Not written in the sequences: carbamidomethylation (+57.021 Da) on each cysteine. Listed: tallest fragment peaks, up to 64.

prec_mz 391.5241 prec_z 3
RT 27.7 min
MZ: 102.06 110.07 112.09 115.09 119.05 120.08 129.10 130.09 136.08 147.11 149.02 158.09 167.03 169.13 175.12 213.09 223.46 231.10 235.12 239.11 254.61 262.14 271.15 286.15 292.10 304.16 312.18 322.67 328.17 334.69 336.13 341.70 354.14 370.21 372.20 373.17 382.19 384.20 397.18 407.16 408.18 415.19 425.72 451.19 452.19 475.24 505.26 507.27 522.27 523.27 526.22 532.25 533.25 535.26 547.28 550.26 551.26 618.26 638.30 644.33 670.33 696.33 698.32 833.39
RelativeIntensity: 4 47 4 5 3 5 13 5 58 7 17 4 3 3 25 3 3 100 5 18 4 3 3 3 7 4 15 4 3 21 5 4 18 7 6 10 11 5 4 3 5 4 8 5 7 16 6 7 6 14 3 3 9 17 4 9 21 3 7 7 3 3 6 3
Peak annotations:
y1+	175.12
y2+	312.18
y3+	475.24
y4+	638.30
b2+	271.15
b3+	372.20
b4+	535.26
b5+	698.32
y1-NH3+	158.09
a4+	507.27
a5+	670.33
imm(H)	110.07
imm(R-NH3)	112.09
imm(Y)	136.08
Suggested sequence: NRTYYYHR (confident)
Modified residues: none | Matched intensity: 34% | Bond coverage: 6 of 7 | Source protein: NADH dehydrogenase [ubiquinone] 1 beta subcomplex subunit 10 (Ndufb10, Q9DCS9) | Position in protein: 59-66 | Organism: Mus musculus | Precursor neutral mass: 1171.550 Da

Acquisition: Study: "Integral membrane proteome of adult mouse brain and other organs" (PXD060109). The sample comes from Mus musculus. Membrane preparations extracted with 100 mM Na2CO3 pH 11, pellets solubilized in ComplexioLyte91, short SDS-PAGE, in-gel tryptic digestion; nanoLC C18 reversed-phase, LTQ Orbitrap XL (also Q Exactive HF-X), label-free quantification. The sample: genotype: wild type; material: heart; extract: integral membrane fraction (carbonate-extracted); time: adult. enzyme=trypsin.